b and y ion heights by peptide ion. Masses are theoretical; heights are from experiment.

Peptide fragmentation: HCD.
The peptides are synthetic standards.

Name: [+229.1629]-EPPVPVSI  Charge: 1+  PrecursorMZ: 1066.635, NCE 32
219.1339: 30 y2
359.2128: 539 b1
415.2551: 200 y4
456.2656: 210 b2
514.3235: 20 y5
553.3184: 60 b3
611.3763: 30 y6
652.3867: 629 b4
708.4291: 999 y7
749.4395: 10 b5
848.5079: 70 b6

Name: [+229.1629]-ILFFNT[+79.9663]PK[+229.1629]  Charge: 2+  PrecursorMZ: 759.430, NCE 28
343.2543: 110 b1
376.2757: 30 y1
456.3383: 100 b2
473.3285: 999 y2
603.4067: 60 b3
768.3854: 10 y4
864.5181: 50 b5
915.4539: 20 y5
1045.5321: 20 b6
1062.5222: 30 y6
1175.6063: 30 y7

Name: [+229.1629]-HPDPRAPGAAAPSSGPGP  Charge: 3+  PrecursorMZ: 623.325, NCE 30
116.0706: 270 y1
173.0921: 130 y2
270.1448: 609 y3
327.1663: 120 y4
367.2291: 160 b1
414.1983: 50 y5
564.8092: 20 b9^2
579.3088: 999 b3
598.2831: 80 y7
600.3278: 70 b10^2
635.8463: 400 b11^2
645.3335: 20 y15^2
684.3727: 20 b12^2
727.8887: 160 b13^2
771.4047: 150 b14^2
799.9155: 979 b15^2
876.9526: 310 b17^2
1270.6854: 10 b11

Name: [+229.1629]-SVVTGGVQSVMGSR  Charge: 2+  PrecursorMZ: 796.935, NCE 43
175.1190: 380 y1
262.1510: 60 y2
317.2022: 999 b1
319.1725: 90 y3
416.2707: 729 b2
450.2129: 140 y4
515.3391: 420 b3
549.2814: 90 y5
616.3867: 160 b4
636.3134: 110 y6
673.4082: 130 b5
730.4297: 559 b6
764.3719: 60 y7
829.4981: 280 b7
863.4404: 30 y8
920.4619: 60 y9
957.5566: 90 b8
977.4833: 190 y10
1044.5887: 70 b9
1078.5310: 270 y11
1177.5994: 180 y12
1276.6678: 100 y13
1418.7511: 70 b13

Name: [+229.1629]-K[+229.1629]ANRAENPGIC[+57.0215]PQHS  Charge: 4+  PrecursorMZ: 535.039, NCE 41
106.0499: 20 y1
243.1088: 270 y2
294.2177: 20 b1^2
310.2079: 20 b4^3
329.7362: 20 b2^2
371.1674: 10 y3
376.9012: 60 b6^3
386.7577: 20 b3^2
414.9155: 260 b7^3
447.2664: 130 b8^3
464.8083: 30 b4^2
466.2736: 939 b9^3
468.2201: 40 y4
503.9682: 210 b10^3
557.3118: 70 b11^3
564.8481: 100 b6^2
621.8696: 330 b7^2
670.3959: 60 b8^2
698.9067: 999 b9^2
755.4487: 260 b10^2
835.4641: 70 b11^2
1128.6890: 10 b6

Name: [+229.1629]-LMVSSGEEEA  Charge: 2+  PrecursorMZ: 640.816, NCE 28
219.0975: 140 y2
343.2543: 70 b1
348.1401: 80 y3
474.2948: 170 b2
573.3632: 549 b3
660.3952: 509 b4
747.4272: 410 b5
804.4487: 500 b6
933.4913: 999 b7
1062.5339: 719 b8
1191.5764: 20 b9

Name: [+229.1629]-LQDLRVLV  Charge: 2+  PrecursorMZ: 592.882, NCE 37
118.0863: 10 y1
231.1703: 80 y2
343.2543: 120 b1
428.2661: 250 b5^2
471.3128: 90 b2
477.8003: 70 b6^2
486.3398: 20 y4
534.3423: 90 b7^2
586.3398: 999 b3
599.4239: 879 y5
699.4238: 40 b4
714.4509: 20 y6
842.5094: 50 y7

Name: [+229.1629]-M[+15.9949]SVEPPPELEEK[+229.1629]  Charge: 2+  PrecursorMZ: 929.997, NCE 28
376.2757: 190 y1
377.2056: 170 b1
464.2376: 110 b2
487.2738: 10 y6^2
505.3183: 150 y2
535.8002: 50 y7^2
563.3060: 240 b3
584.3266: 140 y8^2
634.3609: 60 y3
692.3486: 929 b4
747.4450: 100 y4
789.4014: 80 b5
876.4876: 30 y5
886.4542: 10 b6
973.5403: 120 y6
1070.5931: 180 y7
1112.5496: 20 b8
1167.6459: 999 y8
1296.6885: 110 y9
1354.6761: 20 b10
1395.7568: 30 y10
1482.7889: 60 y11

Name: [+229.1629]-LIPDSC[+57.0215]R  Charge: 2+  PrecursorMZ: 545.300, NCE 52
175.1190: 559 y1
335.1496: 90 y2
343.2543: 999 b1
422.1816: 519 y3
456.3383: 350 b2
537.2086: 20 y4
634.2614: 70 y5
668.4180: 60 b4
747.3454: 10 y6

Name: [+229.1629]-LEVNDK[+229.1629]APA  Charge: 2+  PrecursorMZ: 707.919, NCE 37
187.1077: 170 y2
343.2543: 490 b1
472.2969: 490 b2
571.3653: 160 b3
579.3502: 519 b6^2
614.8687: 999 b7^2
615.4027: 719 y4
663.3951: 340 b8^2
685.4082: 200 b4
730.4297: 120 y5
800.4351: 749 b5
844.4726: 170 y6
943.5410: 230 y7
1072.5836: 529 y8

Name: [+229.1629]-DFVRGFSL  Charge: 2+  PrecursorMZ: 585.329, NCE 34
132.1019: 300 y1
219.1339: 999 y2
345.1971: 889 b1
366.2024: 30 y3
374.2212: 889 b4^2
402.7319: 220 b5^2
476.2661: 280 b6^2
492.2656: 410 b2
519.7822: 739 b7^2
579.3250: 90 y5
591.3340: 589 b3
678.3933: 120 y6
825.4617: 689 y7

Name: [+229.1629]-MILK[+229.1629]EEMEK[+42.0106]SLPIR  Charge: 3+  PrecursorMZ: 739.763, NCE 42
175.1190: 999 y1
361.2107: 949 b1
385.2558: 519 y3
472.8220: 130 b4^2
474.2948: 500 b2
498.3398: 150 y4
537.3433: 280 b5^2
585.3719: 230 y5
587.3788: 340 b3
601.8646: 460 b6^2
667.3848: 250 b7^2
731.9061: 420 b8^2
755.4774: 370 y6
815.9554: 120 y11^2
816.9589: 260 b9^2
860.4749: 340 b10^2
872.4974: 120 y12^2
884.5200: 120 y7
929.0395: 150 y13^2
1015.5605: 290 y8
1022.0853: 100 b13^2
1144.6030: 160 y9
1273.6456: 190 y10

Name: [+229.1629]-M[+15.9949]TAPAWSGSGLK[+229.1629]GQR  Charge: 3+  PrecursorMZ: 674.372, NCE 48
175.1190: 999 y1
303.1775: 89 y2
360.1990: 303 y3
377.2056: 214 b1
444.2849: 143 y6^2
478.2533: 321 b2
487.8009: 71 y7^2
516.3116: 107 y8^2
549.2904: 303 b3
559.8276: 89 y9^2
652.8672: 214 y10^2
736.9122: 250 y12^2
772.4308: 178 y13^2
887.5624: 89 y6
974.5944: 71 y7
1031.6160: 232 y8
1118.6479: 339 y9
1304.7273: 107 y10
1375.7644: 89 y11
1472.8171: 71 y12